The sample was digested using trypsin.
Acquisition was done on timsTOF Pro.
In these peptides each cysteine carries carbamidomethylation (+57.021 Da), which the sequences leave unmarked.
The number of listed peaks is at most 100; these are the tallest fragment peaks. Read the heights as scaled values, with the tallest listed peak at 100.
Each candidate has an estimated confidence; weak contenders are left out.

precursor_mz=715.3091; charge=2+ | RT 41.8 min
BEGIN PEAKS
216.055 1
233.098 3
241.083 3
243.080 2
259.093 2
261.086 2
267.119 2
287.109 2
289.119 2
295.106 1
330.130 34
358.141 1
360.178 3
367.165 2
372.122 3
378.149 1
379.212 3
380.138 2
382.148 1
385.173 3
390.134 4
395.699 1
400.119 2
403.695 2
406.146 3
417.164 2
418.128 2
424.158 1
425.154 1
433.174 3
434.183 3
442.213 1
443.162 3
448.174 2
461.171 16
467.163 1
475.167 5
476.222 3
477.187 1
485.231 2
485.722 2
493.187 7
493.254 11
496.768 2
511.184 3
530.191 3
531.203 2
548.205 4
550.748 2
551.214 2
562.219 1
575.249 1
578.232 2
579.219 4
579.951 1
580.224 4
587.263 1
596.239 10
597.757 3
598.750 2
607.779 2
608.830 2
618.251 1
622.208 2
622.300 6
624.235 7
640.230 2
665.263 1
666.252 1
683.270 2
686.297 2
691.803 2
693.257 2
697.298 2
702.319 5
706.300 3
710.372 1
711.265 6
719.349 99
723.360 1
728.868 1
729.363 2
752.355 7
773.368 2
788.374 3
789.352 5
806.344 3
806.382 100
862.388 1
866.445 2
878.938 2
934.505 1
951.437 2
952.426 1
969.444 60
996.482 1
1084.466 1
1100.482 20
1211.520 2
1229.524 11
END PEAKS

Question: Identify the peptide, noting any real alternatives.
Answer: AEEMYSPENFGR (very high)

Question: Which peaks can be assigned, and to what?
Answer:
- y7, 806.38
- y6, 719.35
- y8, 969.44
- b3, 330.13
- y9, 1100.48
- b4, 461.17
- y10, 1229.52
- y4, 493.25
- a5, 596.24
- b5, 624.24
- b6, 711.27
- y5, 622.30
- y7-NH3, 789.35
- y6-NH3, 702.32
- int(EEM), 390.13
- y6²⁺, 360.18
- int(EEM-H2O), 372.12
- a4, 433.17
- b4-H2O, 443.16
- int(EMY-H2O), 406.15
- int(EMYS), 511.18
- y3, 379.21
- y4-NH3, 476.22
- precursor-H2O²⁺, 706.30
- int(EE-H2O), 241.08
- y7-H2O, 788.37
- y8-H2O, 951.44
- y10-H2O, 1211.52
- y9²⁺, 550.75
- int(EE), 259.09
- y7²⁺, 403.70
- a6, 683.27
- b6-H2O, 693.26
- y8²⁺, 485.23
- int(EMY), 424.16
- y8-NH3, 952.43